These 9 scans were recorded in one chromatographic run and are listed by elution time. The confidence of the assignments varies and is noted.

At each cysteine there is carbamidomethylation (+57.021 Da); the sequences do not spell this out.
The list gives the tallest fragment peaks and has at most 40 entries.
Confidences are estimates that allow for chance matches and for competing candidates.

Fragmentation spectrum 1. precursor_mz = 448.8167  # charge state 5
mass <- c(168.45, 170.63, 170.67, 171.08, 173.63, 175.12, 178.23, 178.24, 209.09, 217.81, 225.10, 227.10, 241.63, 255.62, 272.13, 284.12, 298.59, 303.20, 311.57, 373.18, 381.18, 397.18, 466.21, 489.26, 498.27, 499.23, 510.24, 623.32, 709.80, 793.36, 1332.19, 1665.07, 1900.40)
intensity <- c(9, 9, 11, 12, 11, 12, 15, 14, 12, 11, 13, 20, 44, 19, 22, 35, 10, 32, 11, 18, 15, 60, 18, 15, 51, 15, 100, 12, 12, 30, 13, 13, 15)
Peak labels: 209.09 = int(EP-H2O), 227.10 = int(EP), 255.62 = b4²⁺, 272.13 = b2, 284.12 = int(PGE), 303.20 = y3, 373.18 = b3, 381.18 = int(PGEP), 397.18 = b7²⁺, 489.26 = y5, 498.27 = y10-H3PO4²⁺, 510.24 = b4, 793.36 = b7
Leading candidate: RDTHPGEPEKPPRS[+79.9663]SAN[+0.9840]GVK
Reliability: moderate

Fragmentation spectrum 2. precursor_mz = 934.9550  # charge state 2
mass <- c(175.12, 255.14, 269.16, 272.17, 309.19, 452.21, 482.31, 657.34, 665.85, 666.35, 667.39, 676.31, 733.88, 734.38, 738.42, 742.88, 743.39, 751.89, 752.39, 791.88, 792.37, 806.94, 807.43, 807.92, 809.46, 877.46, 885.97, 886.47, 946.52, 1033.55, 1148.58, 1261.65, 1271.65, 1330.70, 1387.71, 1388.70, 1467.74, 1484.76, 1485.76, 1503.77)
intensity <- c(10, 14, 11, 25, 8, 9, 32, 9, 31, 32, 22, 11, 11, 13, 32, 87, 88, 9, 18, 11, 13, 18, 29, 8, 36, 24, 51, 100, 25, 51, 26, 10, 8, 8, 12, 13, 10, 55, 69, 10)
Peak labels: 175.12 = y1, 255.14 = y2-NH3, 269.16 = b3-H2O, 272.17 = y2, 482.31 = y4, 665.85 = y13-H3PO4²⁺, 666.35 = y13-H3PO4²⁺+i, 667.39 = y6, 738.42 = y7, 742.88 = y15-H3PO4²⁺, 743.39 = y15-H3PO4²⁺+i, 791.88 = y15²⁺, 806.94 = y16-H3PO4²⁺, 807.43 = y16-H3PO4²⁺+i, 809.46 = y8, 885.97 = p-H3PO4²⁺, 886.47 = p-H3PO4²⁺+i, 946.52 = y9, 1033.55 = y10, 1148.58 = y11, 1261.65 = y12, 1330.70 = y13-H3PO4, 1387.71 = y14-H3PO4, 1388.70 = y14-H3PO4+i, 1484.76 = y15-H3PO4, 1485.76 = y15-H3PO4+i
Leading candidate: GTKPGS[+79.9663]LDSHAAGQPLPR
Reliability: very strong
Backbone bonds with an ion: 11 of 17

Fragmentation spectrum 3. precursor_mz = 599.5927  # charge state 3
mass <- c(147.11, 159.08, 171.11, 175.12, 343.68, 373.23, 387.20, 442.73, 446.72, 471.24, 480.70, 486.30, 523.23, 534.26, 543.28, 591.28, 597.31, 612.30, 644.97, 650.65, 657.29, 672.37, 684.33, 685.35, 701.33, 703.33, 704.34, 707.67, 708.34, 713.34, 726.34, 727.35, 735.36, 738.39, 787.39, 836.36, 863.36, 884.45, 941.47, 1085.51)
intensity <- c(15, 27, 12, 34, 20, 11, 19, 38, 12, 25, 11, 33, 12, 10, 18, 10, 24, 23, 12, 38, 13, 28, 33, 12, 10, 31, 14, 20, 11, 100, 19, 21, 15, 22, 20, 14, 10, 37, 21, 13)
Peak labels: 175.12 = y1, 480.70 = y8²⁺, 543.28 = y5, 703.33 = y6, 738.39 = b8-H3PO4, 836.36 = b8, 863.36 = y7
Leading candidate: ARVDS[+79.9663]LGGPCCSPSPR with an M+1 precursor
Reliability: strong
Backbone bonds with an ion: 5 of 15
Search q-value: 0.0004

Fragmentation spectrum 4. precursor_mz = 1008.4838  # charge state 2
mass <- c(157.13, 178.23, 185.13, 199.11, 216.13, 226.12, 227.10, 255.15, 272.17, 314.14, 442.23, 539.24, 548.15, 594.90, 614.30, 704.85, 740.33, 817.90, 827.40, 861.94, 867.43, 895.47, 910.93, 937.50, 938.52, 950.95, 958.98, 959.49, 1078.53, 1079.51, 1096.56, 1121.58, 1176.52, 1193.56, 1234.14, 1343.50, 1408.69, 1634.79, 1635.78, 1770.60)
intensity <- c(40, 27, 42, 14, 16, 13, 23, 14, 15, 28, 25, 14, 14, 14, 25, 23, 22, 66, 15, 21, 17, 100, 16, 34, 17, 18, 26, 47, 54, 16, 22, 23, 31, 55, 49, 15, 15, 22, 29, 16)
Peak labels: 157.13 = a2, 185.13 = b2, 199.11 = int(PE-CO), 216.13 = int(SK), 227.10 = int(PE), 255.15 = y2-NH3, 272.17 = y2, 314.14 = int(PES), 442.23 = int(PESK), 614.30 = y5, 704.85 = y14-H3PO4²⁺, 817.90 = y16-H3PO4²⁺, 867.43 = y17-H3PO4²⁺, 895.47 = y8, 959.49 = p-H3PO4²⁺, 1078.53 = y11-H3PO4, 1176.52 = y11, 1193.56 = y12-H3PO4, 1408.69 = y14-H3PO4, 1634.79 = y16-H3PO4, 1635.78 = y16-H3PO4+i
Leading candidate: AIVPESKN[+0.9840]GGS[+79.9663]PALNNNPR
Reliability: moderate

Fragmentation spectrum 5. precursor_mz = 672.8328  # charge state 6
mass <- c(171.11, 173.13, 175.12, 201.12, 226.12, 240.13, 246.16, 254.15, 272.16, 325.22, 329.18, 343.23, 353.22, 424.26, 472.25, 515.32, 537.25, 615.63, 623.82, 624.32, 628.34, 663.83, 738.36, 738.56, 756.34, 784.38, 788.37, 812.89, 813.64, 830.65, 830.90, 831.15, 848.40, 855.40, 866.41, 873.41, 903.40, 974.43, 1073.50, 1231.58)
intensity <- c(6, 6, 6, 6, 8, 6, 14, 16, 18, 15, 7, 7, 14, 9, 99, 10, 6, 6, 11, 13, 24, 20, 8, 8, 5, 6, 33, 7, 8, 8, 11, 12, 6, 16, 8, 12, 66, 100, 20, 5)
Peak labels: -
Leading candidate: unknown

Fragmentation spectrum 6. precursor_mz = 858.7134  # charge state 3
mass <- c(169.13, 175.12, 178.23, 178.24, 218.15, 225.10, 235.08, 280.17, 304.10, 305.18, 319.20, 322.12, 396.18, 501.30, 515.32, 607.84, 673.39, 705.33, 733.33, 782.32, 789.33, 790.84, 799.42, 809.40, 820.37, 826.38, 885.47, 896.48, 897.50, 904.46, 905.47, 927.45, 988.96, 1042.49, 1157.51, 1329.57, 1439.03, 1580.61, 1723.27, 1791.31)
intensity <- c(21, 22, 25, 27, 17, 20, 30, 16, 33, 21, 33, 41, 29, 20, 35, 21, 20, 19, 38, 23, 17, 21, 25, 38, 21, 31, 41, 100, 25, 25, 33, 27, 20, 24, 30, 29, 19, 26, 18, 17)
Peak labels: 305.18 = y3, 396.18 = int(NPPS), 501.30 = y5, 733.33 = b14-H3PO4²⁺, 782.32 = b14²⁺, 799.42 = y8, 896.48 = y9, 927.45 = b9-H3PO4, 988.96 = y19²⁺, 1042.49 = b10-H3PO4, 1157.51 = b11-H3PO4
Leading candidate: DGS[+79.9663]TRLSLDDDGNHNPPSNPVTGK with an M+1 precursor
Reliability: weak
Also possible: DGST[+79.9663]RLSLDDDGNHN[+0.9840]PPSNPVTGK, very weak; DGST[+79.9663]RLSLDDDGN[+0.9840]HNPPSNPVTGK, very weak
Species: Mus musculus

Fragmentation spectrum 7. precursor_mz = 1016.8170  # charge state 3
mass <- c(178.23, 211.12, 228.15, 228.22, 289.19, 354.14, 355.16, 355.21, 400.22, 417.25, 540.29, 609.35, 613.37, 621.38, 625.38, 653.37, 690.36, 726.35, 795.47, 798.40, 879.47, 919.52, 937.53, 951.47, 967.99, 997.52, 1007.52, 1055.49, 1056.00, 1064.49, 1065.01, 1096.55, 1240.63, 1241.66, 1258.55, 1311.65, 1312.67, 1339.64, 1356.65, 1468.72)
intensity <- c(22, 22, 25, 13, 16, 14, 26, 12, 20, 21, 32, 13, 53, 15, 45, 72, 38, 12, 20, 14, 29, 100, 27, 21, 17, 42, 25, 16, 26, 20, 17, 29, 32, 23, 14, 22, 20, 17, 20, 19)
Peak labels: 211.12 = b2-NH3, 228.15 = b2, 289.19 = y3, 355.16 = int(PEQ), 400.22 = y4-NH3, 417.25 = y4, 540.29 = b5, 613.37 = y6, 625.38 = a6, 653.37 = b6, 795.47 = y8-H3PO4, 798.40 = b15²⁺, 879.47 = b8, 967.99 = b19-H2O²⁺, 997.52 = y10-H3PO4, 1007.52 = b9, 1240.63 = y13-H3PO4, 1339.64 = b13
Leading candidate: ARPSQLPEQSSSAQQNGSVSDIS[+79.9663]PVQAAK with an M+1 precursor
Reliability: strong
Backbone bonds with an ion: 10 of 28
Species: Mus musculus

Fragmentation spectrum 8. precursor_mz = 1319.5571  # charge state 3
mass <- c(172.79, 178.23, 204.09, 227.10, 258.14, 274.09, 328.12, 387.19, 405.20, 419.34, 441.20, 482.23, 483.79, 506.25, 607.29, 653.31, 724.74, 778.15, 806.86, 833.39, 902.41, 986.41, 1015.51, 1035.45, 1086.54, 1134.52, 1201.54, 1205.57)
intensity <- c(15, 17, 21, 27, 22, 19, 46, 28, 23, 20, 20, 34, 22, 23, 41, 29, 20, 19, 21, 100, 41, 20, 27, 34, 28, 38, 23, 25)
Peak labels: 227.10 = int(PE), 258.14 = y2-H2O, 328.12 = int(PDD), 387.19 = y3-H2O, 405.20 = y3, 441.20 = int(PDDL), 482.23 = b5, 506.25 = y4, 607.29 = y5, 833.39 = y7, 902.41 = y8-H3PO4, 1086.54 = y10-H3PO4, 1134.52 = b11, 1201.54 = y11-H3PO4, 1205.57 = b12
Leading candidate: APSPEPPTEEVAAETNST[+79.9663]PDDLEAQDALS[+79.9663]PETTEEK with an M+1 precursor
Reliability: weak
Also possible: APSPEPPTEEVAAETNS[+79.9663]TPDDLEAQDALS[+79.9663]PETTEEK with an M+1 precursor, very weak; APSPEPPTEEVAAET[+79.9663]NSTPDDLEAQDALS[+79.9663]PETTEEK with an M+1 precursor, very weak
Species: Mus musculus

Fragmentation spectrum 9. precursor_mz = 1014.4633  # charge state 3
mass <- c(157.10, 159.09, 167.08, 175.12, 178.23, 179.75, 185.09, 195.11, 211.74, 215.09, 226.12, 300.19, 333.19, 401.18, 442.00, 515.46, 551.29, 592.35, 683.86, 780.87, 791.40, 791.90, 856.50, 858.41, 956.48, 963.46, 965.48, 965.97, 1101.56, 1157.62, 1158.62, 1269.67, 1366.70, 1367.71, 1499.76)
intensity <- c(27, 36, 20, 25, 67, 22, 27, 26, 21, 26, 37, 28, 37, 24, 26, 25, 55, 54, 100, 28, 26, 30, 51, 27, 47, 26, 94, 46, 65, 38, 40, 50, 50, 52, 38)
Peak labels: 159.09 = imm(W), 333.19 = y2, 551.29 = y9²⁺, 683.86 = y12²⁺, 1101.56 = y9, 1269.67 = y11, 1366.70 = y12, 1367.71 = y12+i
Leading candidate: MPTFES[+79.9663]EETKDVEAPPAPQNSQLTWK with an M+1 precursor
Reliability: very weak
Also possible: MPT[+79.9663]FESEETKDVEAPPAPQNSQLTWK with an M+1 precursor, very weak; MPTFESEET[+79.9663]KDVEAPPAPQNSQLTWK with an M+1 precursor, very weak

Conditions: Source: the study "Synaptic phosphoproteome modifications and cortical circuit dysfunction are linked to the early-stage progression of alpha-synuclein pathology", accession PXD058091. Species sampled: Mus musculus. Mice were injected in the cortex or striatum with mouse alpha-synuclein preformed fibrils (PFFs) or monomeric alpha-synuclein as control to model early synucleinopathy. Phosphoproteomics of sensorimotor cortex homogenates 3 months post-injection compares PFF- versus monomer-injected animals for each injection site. Sample details: strain: C57; material: sensorimotor cortex homogenate; treatment: alpha-synuclein preformed fibrils; time: 3 months post-injection; extract: phosphopeptide enrichment (PolyMAC). The digestion used trypsin. MS2 spectra: HCD, acquired on Orbitrap Fusion Lumos.